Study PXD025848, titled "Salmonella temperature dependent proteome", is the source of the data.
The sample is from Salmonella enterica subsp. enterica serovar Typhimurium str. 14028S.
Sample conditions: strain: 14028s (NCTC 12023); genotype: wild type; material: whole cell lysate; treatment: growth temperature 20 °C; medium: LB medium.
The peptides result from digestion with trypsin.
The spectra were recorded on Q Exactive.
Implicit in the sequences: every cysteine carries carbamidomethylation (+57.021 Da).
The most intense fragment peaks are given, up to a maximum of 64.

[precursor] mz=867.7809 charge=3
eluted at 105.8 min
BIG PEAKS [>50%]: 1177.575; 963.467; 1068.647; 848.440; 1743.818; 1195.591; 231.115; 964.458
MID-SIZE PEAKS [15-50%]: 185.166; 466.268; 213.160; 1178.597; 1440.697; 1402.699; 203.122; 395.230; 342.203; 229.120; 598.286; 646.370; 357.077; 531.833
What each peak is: 646.370 is y6, 848.440 is y8 +SD, 963.467 is y9 +D, 1177.575 is y11 +TL, 1402.699 is y13 +PQ, 213.160 is b2 +IV, 342.203 is b3 +E, 185.166 is a2, 229.120 is internal-VE
Candidate sequences:
- IVEFIEKPDQPQTLDSDLMAVGR (90%)
Modified residues: none | Elemental formula: C114H185N29O38S | Calculated monoisotopic mass: 2600.3156 Da | Precursor error: +2.0 ppm | Backbone bonds with an ion: 7 of 22 | Stretches of unproven order: I1-V2, F4-Q10, P11-Q12, T13-L14, S16-D17, L18-R23